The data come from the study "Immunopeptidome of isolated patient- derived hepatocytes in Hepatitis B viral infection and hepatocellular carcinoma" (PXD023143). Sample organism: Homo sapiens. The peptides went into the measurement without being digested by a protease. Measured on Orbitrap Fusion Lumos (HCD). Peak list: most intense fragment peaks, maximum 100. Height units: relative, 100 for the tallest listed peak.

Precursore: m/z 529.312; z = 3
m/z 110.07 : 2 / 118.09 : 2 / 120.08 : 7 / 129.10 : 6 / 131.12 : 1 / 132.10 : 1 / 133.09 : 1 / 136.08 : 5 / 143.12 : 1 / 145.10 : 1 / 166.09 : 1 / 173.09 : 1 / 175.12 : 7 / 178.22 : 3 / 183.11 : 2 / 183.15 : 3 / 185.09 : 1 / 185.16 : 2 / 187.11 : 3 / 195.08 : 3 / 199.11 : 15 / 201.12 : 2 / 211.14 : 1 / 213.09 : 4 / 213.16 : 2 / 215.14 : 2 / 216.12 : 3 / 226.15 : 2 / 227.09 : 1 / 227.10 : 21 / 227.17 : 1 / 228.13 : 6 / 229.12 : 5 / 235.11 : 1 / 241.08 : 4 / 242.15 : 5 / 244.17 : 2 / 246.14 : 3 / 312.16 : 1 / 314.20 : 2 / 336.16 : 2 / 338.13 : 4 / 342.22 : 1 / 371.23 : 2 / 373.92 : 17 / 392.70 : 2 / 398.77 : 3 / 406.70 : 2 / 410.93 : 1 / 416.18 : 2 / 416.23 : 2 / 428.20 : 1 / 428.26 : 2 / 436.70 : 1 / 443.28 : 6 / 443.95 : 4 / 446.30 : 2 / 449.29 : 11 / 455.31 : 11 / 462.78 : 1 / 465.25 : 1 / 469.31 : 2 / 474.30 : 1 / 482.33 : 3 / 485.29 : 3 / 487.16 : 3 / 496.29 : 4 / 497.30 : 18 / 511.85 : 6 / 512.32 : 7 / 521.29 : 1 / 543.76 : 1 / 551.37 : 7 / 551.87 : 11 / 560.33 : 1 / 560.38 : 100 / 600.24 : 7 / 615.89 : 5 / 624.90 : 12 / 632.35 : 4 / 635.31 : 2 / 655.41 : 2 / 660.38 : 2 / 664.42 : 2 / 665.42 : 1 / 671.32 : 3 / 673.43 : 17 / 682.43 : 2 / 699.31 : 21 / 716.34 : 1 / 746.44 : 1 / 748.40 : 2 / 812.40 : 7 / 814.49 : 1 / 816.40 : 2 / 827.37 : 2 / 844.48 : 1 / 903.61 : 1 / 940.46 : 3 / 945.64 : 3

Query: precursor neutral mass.
1584.914 Da = 3 × (m/z − 1.00728).

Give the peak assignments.
175.12 y1; 213.09 a2; 241.08 b2; 314.20 y2-NH3; 338.13 b3; 342.22 y5++; 398.77 y6++; 449.29 y11+++; 455.31 y7++; 511.85 y8++; 551.87 y9-NH3++; 560.38 y9++; 615.89 y10-H2O++; 624.90 y10++; 664.42 y11-H2O++; 673.43 y11++

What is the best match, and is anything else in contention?
[-17.0265]-QEPEPILIPRVRR
Match probability: 0.99